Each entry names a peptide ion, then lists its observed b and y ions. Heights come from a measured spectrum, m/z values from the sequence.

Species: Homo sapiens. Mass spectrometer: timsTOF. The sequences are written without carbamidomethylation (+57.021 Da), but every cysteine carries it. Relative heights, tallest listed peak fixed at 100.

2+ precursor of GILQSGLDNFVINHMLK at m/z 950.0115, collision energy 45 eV
1. 642.339 100 [y5]
2. 898.463 61 [b9]
3. 391.237 57 [y3]
4. 412.255 55 [b4]
5. 556.309 45 [b6]
6. 1400.735 45 [y12]
7. 260.197 45 [y2]
8. 528.296 45 [y4]
9. 1343.714 41 [y11]
10. 669.393 35 [b7]
11. 1001.560 34 [y8]
12. 1230.630 34 [y10]
13. 854.492 34 [y7]
14. 1144.600 32 [b11]
15. 1045.531 30 [b10]
16. 1115.603 28 [y9]
17. 284.197 28 [b3]
18. 499.287 23 [b5]
19. 755.423 22 [y6]
20. 1639.826 22 [b15]
21. 1257.684 19 [b12]
22. 1615.826 16 [y14]

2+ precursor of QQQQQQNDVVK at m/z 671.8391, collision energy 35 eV
1. 702.378 100 [y6]
2. 574.320 92 [y5]
3. 830.437 79 [y7]
4. 460.277 60 [y4]
5. 1086.554 45 [y9]
6. 257.124 44 [b2]
7. 345.250 41 [y3]
8. 385.183 34 [b3]
9. 513.242 33 [b4]
10. 769.359 24 [b6]
11. 958.495 23 [y8]
12. 641.300 22 [b5]
13. 883.402 16 [b7]
14. 998.429 15 [b8]
15. 246.181 12 [y2]
16. 1214.612 9 [y10]
17. 1097.497 8 [b9]
18. 1196.565 6 [b10]

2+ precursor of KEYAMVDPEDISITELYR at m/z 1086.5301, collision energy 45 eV
1. 451.266 100 [y3]
2. 837.381 90 [b7]
3. 1063.476 65 [b9]
4. 1680.815 59 [y14]
5. 994.557 53 [y8]
6. 1335.679 51 [y11]
7. 681.357 48 [y5]
8. 1109.584 45 [y9]
9. 1178.503 40 [b10]
10. 1549.774 33 [y13]

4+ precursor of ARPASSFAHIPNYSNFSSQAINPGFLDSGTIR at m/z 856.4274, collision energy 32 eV
1. 531.783 100 [y10(2+)]
2. 680.865 88 [y13(2+)]
3. 1124.051 81 [b21(2+)]
4. 588.804 73 [y11(2+)]
5. 645.346 71 [y12(2+)]
6. 519.778 71 [b10(2+)]
7. 750.373 69 [b14(2+)]
8. 1038.548 67 [b10]
9. 761.415 58 [y7]
10. 533.304 53 [y5]
11. 446.272 52 [y4]
12. 965.505 52 [y9]
13. 1181.072 51 [b22(2+)]
14. 967.961 48 [b18(2+)]
15. 1176.601 48 [y11]
16. 788.405 46 [b8]
17. 1067.509 44 [b20(2+)]
18. 1031.990 39 [b19(2+)]
19. 648.331 37 [y6]
20. 1289.685 36 [y12]
21. 1062.558 33 [y10]

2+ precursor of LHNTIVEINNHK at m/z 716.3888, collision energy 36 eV
1. 754.384 100 [y6]
2. 466.241 96 [b4]
3. 625.342 89 [y5]
4. 251.150 88 [b2]
5. 512.258 88 [y4]
6. 678.393 88 [b6]
7. 579.325 84 [b5]
8. 365.193 76 [b3]
9. 1067.584 74 [y9]
10. 853.453 73 [y7]
11. 807.436 63 [b7]
12. 1148.606 45 [b10]
13. 1181.627 41 [y10]
14. 966.537 36 [y8]
15. 1034.563 34 [b9]

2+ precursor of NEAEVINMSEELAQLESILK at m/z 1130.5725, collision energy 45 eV
1. 460.313 100 [y4]
2. 543.241 83 [b5]
3. 770.368 68 [b7]
4. 444.173 50 [b4]
5. 656.325 50 [b6]
6. 315.130 46 [b3]
7. 901.535 43 [y8]
8. 702.440 34 [y6]
9. 1359.737 34 [y12]
10. 589.356 33 [y5]
11. 1604.820 32 [y14]
12. 1359.610 23 [b12]
13. 901.408 19 [b8]

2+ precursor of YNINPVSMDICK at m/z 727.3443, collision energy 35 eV
1. 278.114 100 [b2]
2. 535.254 41 [y4]
3. 753.327 37 [y6]
4. 391.198 34 [b3]
5. 505.241 34 [b4]
6. 949.448 29 [y8]
7. 1176.575 29 [y10]
8. 1063.491 25 [y9]
9. 666.295 14 [y5]
10. 919.434 13 [b8]
11. 852.395 11 [y7]

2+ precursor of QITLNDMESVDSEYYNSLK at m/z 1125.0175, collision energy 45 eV
1. 1118.500 100 [y9]
2. 624.335 84 [y5]
3. 685.352 83 [b6]
4. 1217.568 72 [y10]
5. 816.392 64 [b7]
6. 787.398 59 [y6]
7. 1433.643 51 [y12]

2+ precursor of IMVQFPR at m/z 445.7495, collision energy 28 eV
1. 646.367 100 [y5]
2. 777.408 60 [y6]
3. 547.299 59 [y4]
4. 472.259 38 [b4]
5. 245.132 35 [b2]
6. 419.240 22 [y3]

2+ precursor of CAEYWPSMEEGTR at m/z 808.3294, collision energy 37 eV
1. 906.399 100 [y8]
2. 524.181 72 [b4]
3. 710.260 46 [b5]
4. 361.118 43 [b3]
5. 591.273 38 [y5]
6. 809.346 30 [y7]
7. 333.188 27 [y3]
8. 1092.478 23 [y9]
9. 1025.385 22 [b8]
10. 894.345 18 [b7]
11. 232.075 15 [b2]
12. 1384.584 14 [y11]
13. 1255.541 14 [y10]
14. 807.313 14 [b6]
15. 722.314 13 [y6]
16. 462.231 8 [y4]

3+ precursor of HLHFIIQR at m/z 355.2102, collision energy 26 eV
1. 416.262 100 [y3]
2. 388.209 95 [b3]
3. 535.278 41 [b4]
4. 529.346 40 [y4]
5. 676.414 34 [y5]
6. 251.150 24 [b2]

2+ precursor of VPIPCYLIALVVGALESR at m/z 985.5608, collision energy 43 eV
1. 262.151 100 [y2]
2. 1027.564 74 [b9]
3. 830.473 65 [y8]
4. 310.213 56 [b3]
5. 956.527 50 [b8]
6. 632.336 47 [y6]
7. 943.557 40 [y9]
8. 731.405 39 [y7]
9. 1127.678 36 [y11]
10. 1014.594 35 [y10]
11. 843.443 24 [b7]

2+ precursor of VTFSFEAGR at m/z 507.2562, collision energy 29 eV
1. 666.321 100 [y6]
2. 813.389 88 [y7]
3. 579.289 83 [y5]
4. 303.178 82 [y3]
5. 582.292 55 [b5]
6. 914.437 37 [y8]
7. 432.220 34 [y4]
8. 435.224 21 [b4]

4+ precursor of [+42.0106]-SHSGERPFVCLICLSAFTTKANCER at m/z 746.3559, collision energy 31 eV
1. 793.366 100 [b13(2+)]
2. 1095.529 65 [y18(2+)]
3. 793.359 44 [b7]
4. 304.162 37 [y2]
5. 892.445 36 [y15(2+)]
6. 940.427 31 [b8]
7. 972.460 28 [y16(2+)]
8. 713.351 26 [b12(2+)]
9. 777.367 23 [y6]
10. 893.424 22 [b15(2+)]
11. 1039.496 20 [b9]
12. 928.943 19 [b16(2+)]
13. 649.272 18 [y5]